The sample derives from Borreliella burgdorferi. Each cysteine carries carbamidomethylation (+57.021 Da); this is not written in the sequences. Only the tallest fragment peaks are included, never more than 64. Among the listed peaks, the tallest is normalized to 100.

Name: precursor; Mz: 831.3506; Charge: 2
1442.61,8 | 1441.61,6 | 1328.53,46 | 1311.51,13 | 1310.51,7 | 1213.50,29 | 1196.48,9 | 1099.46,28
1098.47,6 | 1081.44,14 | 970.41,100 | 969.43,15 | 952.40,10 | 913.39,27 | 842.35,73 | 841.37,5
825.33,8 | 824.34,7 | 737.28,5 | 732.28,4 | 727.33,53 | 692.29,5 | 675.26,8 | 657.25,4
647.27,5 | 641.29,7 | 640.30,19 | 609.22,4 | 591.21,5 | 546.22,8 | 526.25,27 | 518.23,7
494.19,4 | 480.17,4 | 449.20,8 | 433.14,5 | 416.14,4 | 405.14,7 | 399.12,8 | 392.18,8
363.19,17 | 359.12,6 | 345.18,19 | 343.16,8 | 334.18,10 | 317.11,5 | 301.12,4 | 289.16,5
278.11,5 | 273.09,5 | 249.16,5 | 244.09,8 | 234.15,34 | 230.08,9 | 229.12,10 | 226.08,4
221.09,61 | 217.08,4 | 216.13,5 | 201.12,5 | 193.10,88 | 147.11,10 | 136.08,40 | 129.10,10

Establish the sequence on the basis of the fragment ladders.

Precursor (2+) at m/z 831.3506: neutral mass 1660.687 Da.

y ions, from the C-terminus, starting at water plus a proton (19.018):
y1 147.11: +128.09 = K
y2 234.15: +87.04 = S
y3 363.19: +129.04 = E
y4 526.25: +163.06 = Y
y5 640.30: +114.05 = N
y6 727.33: +87.03 = S
y7 842.35: +115.02 = tentatively D
y8 913.39: +71.04 = A
y9 970.41: +57.02 = G
y10 1099.46: +129.05 = E
y11 1213.50: +114.04 = N
y12 1328.53: +115.03 = D
y13 1441.61: +113.08 = L/I
Last y ion to MH+: 220.08 = a gap, perhaps G + Y

b series (read from the N-terminus; start 1.007, a proton):
b2 221.09: +220.08 = a gap, perhaps G + Y
b3 334.18: +113.09 = L/I
b4 449.20: +115.02 = D
b6 692.29: +243.09 = a gap, perhaps D + Q, or E + N, or G + W

Putting the steps together: <220.08>LDNEGA<115.02>SNYESK. This is not a full sequence. Each L may be isoleucine.

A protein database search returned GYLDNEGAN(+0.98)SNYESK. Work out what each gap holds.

The gap of 220.08 is GY, calculated 220.085.
The gap of 115.02 is N(+0.98), calculated 115.027.
Peptide mass: 1660.685 Da (calculated).

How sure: 0.98
What each peak is:
- 129.10: y_1-H2O
- 136.08: immonium Y
- 147.11: y_1
- 193.10: a_2
- 201.12: int(LD-CO)
- 216.13: y_2-H2O
- 217.08: int(ES)
- 221.09: b_2
- 226.08: int(NE-H2O)
- 229.12: int(LD)
- 230.08: int(DN)
- 234.15: y_2
- 244.09: int(NE)
- 278.11: int(NY)
- 301.12: int(NEG)
- 317.11: int(N(+0.98)SN)
- 334.18: b_3
- 343.16: int(LDN)
- 345.18: y_3-H2O
- 359.12: int(DNE)
- 363.19: y_3
- 392.18: int(YLD)
- 416.14: int(DNEG)
- 449.20: b_4
- 480.17: int(N(+0.98)SNY)
- 494.19: int(SNYE)
- 526.25: y_4
- 546.22: b_5-NH3
- 640.30: y_5
- 641.29: y_5 M+1
- 675.26: b_6-NH3
- 692.29: b_6
- 727.33: y_6
- 732.28: b_7-NH3
- 824.34: y_7-H2O
- 825.33: y_7-NH3
- 842.35: y_7
- 913.39: y_8
- 952.40: y_9-H2O
- 970.41: y_9
- 1081.44: y_10-H2O
- 1099.46: y_10
- 1196.48: y_11-NH3
- 1213.50: y_11
- 1310.51: y_12-H2O
- 1311.51: y_12-NH3
- 1328.53: y_12
- 1441.61: y_13
- 1442.61: y_13 M+1